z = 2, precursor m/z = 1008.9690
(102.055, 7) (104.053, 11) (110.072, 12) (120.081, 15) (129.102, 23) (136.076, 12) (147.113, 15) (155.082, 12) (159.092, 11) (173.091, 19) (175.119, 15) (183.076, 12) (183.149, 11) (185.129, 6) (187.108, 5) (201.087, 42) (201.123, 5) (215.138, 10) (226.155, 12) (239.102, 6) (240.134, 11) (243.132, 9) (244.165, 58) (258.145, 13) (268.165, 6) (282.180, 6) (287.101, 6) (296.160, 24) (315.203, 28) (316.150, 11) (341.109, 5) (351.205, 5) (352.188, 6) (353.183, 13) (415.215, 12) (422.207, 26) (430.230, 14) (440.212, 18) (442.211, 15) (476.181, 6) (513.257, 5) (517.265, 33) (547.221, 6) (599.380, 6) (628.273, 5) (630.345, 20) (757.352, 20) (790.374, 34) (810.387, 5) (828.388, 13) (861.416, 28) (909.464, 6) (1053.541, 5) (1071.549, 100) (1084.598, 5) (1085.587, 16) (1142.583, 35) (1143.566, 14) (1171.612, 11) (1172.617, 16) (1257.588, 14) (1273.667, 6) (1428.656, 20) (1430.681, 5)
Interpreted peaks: 147.11 is y1 +K; 244.17 is y2 +P; 315.20 is y3 +A; 430.23 is y4 +D; 517.27 is y5 +S; 630.35 is y6 +L; 790.37 is y7 +C[Carbamidomethyl]; 861.42 is y8 +A; 1071.55 is y10 +PL; 1142.58 is y11 +A; 201.09 is b2 +EA; 129.10 is y1-H2O; 226.16 is y2-H2O; 1053.54 is y10-H2O; 183.08 is b2-H2O; 296.16 is b3-H2O; 353.18 is b4-H2O; 440.21 is b5-H2O; 628.27 is b7-H2O; 102.06 is a1; 173.09 is a2; 185.13 is int AL; 201.12 is int LS; 240.13 is int LGS-H2O; 258.15 is int LGS; 282.18 is int APL; 287.10 is int GND; 316.15 is int LSD; 442.21 is int PLAC[Carbamidomethyl]; 476.18 is int C[Carbamidomethyl]LSD; 104.05 is imm. M
Peptide: EALGSMGNDAPLAC[Carbamidomethyl]LSDAPK 99%
Theoretical neutral mass: 2015.9292 Da
Intensity explained: 65%
Protein match: Glutamate synthase [NADH] (en(am)-2, V5IN94)
Residues: 547-566
Protein's organism: Neurospora crassa
Measured neutral mass: 2015.923 Da
Order not fixed by the main ion series: E1-A2, L3-D9, P11-L12

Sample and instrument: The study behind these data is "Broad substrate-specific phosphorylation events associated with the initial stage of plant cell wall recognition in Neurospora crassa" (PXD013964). The sample comes from Neurospora crassa. Recorded for this sample: strain: FGSC 2489; genotype: wild type; medium: Vogel's salts, pre-grown on 2% sucrose; treatment: glucomannodextrins; dose: 2 mM; time: 2 minute. Proteolysis: trypsin. Mass spectrometer: Q Exactive.